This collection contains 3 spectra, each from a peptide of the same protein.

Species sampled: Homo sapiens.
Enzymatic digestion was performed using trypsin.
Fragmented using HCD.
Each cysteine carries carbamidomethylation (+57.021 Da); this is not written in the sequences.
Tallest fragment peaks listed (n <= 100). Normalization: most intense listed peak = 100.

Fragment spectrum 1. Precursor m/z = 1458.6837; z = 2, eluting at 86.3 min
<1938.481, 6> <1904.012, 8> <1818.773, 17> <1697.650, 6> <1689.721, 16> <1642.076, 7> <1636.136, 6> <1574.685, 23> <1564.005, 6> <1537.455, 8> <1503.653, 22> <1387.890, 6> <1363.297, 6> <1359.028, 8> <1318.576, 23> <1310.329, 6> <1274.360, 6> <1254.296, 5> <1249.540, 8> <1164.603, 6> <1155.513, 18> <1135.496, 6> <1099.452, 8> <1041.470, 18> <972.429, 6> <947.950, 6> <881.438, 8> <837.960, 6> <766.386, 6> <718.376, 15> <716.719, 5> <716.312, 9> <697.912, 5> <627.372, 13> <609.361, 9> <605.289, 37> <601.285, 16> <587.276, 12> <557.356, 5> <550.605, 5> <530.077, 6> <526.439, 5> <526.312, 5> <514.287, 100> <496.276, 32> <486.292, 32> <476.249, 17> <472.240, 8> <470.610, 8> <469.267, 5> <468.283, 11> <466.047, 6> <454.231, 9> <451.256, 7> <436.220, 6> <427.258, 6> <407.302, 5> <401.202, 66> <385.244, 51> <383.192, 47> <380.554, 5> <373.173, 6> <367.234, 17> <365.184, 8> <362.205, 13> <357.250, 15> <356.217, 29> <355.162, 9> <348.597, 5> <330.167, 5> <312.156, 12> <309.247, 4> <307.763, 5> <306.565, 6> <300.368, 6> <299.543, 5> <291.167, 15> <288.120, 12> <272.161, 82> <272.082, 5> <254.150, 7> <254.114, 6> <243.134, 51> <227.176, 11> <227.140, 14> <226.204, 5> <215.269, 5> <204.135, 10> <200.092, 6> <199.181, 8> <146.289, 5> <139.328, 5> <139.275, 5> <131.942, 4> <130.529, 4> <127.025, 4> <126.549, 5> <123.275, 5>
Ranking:
* SAILEIPSSTVEDAGQYNCYIENASGK (almost certain)
Peak annotations:
199.181 int IL-CO
204.135 y2
227.176 int IL
243.134 int LE
254.150 b3-H2O
272.161 b3
291.167 y3
312.156 int TVE-H2O
330.167 int TVE
356.217 int ILE
357.250 a4
362.205 y4
367.234 b4-H2O
373.173 int PSST
385.244 b4
427.258 int AILE
472.240 int PSSTV
476.249 y5
486.292 a5
496.276 b5-H2O
514.287 b5
587.276 y6-H2O
601.285 int PSSTVE
605.289 y6
609.361 b6-H2O
627.372 b6
718.376 y7
881.438 y8
1041.470 y9
1155.513 y10
1318.576 y11
1503.653 y13
1574.685 y14
1689.721 y15
1818.773 y16

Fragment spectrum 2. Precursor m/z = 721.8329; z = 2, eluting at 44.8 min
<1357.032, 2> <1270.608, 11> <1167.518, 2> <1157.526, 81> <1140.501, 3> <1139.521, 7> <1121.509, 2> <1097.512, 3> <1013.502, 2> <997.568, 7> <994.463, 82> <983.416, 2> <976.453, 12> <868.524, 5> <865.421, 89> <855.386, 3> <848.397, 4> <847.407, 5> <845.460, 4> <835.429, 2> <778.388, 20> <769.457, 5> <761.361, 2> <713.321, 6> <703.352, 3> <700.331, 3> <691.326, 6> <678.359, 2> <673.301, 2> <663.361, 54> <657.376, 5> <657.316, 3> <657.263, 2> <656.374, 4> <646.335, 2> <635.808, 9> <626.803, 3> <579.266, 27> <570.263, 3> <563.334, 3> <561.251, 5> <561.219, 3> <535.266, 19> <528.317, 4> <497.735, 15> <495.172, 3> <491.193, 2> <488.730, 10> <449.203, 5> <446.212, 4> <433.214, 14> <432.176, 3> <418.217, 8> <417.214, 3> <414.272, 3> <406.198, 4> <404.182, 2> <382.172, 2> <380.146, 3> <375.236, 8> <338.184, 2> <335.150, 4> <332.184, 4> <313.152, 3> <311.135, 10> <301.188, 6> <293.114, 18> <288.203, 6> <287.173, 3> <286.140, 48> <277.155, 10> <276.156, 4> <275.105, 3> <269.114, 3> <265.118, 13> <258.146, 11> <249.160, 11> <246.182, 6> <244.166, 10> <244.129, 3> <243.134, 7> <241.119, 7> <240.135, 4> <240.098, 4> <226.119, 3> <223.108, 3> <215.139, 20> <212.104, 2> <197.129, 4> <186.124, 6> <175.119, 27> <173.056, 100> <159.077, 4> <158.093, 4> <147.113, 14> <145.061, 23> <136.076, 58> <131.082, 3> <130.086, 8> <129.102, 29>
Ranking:
* (carb)-EIYESDKCSIR (almost certain)
Peak annotations:
136.076 immonium Y
145.061 a1
158.093 y1-NH3
173.056 b1
175.119 y1
244.129 int DK
249.160 int IY-CO
258.146 a2
265.118 int YE-CO
275.105 int YE-H2O
277.155 int IY
286.140 b2
288.203 y2
293.114 int YE
332.184 y5²⁺
375.236 y3
380.146 int YES
406.198 int IYE
433.214 y7²⁺
449.203 b3
488.730 y8-H2O²⁺
491.193 int SDKC
495.172 int YESD
497.735 y8²⁺
535.266 y4
570.263 y9-H2O²⁺
579.266 y9²⁺
626.803 y10-H2O²⁺
635.808 y10²⁺
646.335 y5-NH3
663.361 y5
713.321 p-NH3²⁺
761.361 y6-NH3
778.388 y6
847.407 y7-H2O
848.397 y7-NH3
865.421 y7
976.453 y8-H2O
994.463 y8
1139.521 y9-H2O
1140.501 y9-NH3
1157.526 y9
1270.608 y10

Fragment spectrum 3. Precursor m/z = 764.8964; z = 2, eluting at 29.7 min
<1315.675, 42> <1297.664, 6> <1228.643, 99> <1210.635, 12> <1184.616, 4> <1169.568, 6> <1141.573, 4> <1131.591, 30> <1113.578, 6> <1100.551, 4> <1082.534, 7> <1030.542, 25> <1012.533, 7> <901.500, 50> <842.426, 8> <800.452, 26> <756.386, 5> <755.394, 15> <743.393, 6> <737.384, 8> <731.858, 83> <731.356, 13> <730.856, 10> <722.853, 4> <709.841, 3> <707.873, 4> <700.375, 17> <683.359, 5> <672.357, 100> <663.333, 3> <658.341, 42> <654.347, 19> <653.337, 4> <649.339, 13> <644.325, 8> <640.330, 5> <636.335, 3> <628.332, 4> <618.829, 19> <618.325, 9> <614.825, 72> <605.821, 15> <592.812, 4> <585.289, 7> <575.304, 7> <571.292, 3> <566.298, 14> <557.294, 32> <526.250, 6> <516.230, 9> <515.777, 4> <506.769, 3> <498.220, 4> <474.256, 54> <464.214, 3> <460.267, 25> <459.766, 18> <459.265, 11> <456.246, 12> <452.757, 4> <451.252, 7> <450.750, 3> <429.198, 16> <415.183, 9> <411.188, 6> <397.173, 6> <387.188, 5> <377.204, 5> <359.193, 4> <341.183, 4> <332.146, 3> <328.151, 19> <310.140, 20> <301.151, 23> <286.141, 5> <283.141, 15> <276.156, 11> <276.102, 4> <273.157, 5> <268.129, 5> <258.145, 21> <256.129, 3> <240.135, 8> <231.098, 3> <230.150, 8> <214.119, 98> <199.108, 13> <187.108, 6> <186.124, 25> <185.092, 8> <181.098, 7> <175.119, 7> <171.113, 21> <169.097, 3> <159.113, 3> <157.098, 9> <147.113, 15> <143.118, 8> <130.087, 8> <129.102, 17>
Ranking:
* (carb)-AVSPTETKPTPTEK (almost certain)
Peak annotations:
129.102 y1-H2O
130.087 y1-NH3
147.113 y1
157.098 int SP-CO
159.113 int VS-CO
169.097 int VS-H2O
171.113 int PT-CO
181.098 int PT-H2O
185.092 int SP
186.124 a2
187.108 int VS
199.108 int PT
214.119 b2
230.150 int TK
231.098 int TE
258.145 y2-H2O
268.129 int SPT-H2O
273.157 a3
276.156 y2
283.141 b3-H2O
286.141 int SPT
301.151 b3
310.140 int PTE-H2O
328.151 int PTE
332.146 int TET
359.193 y3-H2O
377.204 y3
415.183 int SPTE
429.198 int PTET
451.252 y8²⁺
456.246 y4-H2O
474.256 y4
506.769 y9-H2O²⁺
515.777 y9²⁺
526.250 int PTPTE
557.294 y5-H2O
566.298 y10²⁺
575.304 y5
605.821 y11-H2O²⁺
614.825 y11²⁺
649.339 y12-H2O²⁺
654.347 y6-H2O
658.341 y12²⁺
672.357 y6
707.873 y13²⁺
756.386 p-NH3²⁺
800.452 y7
901.500 y8
1012.533 y9-H2O
1030.542 y9
1113.578 y10-H2O
1131.591 y10
1210.635 y11-H2O
1228.643 y11
1297.664 y12-H2O
1315.675 y12

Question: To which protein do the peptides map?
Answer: Titin (TTN, Q8WZ42).